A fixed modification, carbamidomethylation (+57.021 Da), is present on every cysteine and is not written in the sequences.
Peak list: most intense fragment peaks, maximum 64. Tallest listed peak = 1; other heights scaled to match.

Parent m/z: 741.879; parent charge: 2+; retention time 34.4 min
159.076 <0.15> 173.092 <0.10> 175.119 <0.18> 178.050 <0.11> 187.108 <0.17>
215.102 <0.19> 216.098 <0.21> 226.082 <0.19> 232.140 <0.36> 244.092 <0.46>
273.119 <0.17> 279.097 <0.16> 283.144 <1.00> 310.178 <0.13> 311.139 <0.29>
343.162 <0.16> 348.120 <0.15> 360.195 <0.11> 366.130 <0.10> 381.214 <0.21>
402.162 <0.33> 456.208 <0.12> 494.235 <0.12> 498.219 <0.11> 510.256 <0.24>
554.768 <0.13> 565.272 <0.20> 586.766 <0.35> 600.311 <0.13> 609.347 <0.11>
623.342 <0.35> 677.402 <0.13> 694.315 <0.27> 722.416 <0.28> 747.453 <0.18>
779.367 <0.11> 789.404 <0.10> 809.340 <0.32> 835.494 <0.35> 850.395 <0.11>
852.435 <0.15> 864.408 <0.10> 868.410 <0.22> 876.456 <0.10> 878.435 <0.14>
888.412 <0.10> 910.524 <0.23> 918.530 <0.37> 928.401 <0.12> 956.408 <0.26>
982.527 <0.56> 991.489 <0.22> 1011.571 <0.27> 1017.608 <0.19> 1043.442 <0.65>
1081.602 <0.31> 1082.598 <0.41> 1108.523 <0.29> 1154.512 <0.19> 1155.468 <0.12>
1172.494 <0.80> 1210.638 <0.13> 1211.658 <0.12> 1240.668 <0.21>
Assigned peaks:
ion	m/z
y2 +YK	310.178
y3 +A	381.214
y4 +E	510.256
y5 +I	623.342
y6 +V	722.416
y7 +L	835.494
y8 +M[Oxidation]	982.527
y9 +V	1081.602
y10 +E	1210.638
b2 +SA	159.076
b3 +N	273.119
b4 +E	402.162
y8-CH4SO	918.530
internal NEV	343.162
internal VM[Oxidation]L	360.195
y9 M+1	1082.598
Ranked matches: {"SANEVM[Oxidation]LVIEAYK": "very high, 99%"}
Elemental formula: C65H107N15O22S
Bond coverage: 10 of 12
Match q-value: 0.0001
Measured neutral mass: 1481.743 Da
Residues the ladder does not order: S1-A2, Y12-K13
Likely co-fragmented peptide: FYESFDEAFDGR (2+, m/z 741.81): y1 175.119, y2 232.140, b2 311.139, y4 494.235, y5 565.272, y6 694.315, y7 809.340, y8 956.408, y9 1043.442, y10 1172.494

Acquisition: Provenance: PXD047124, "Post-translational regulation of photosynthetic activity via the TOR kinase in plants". The sample originates from Nicotiana benthamiana. The sample: material: leaf; treatment: biotin labelling; extract: streptavidin enrichment of biotinylated proteins. The enzyme used for digestion was trypsin. Measured on Q Exactive (HCD).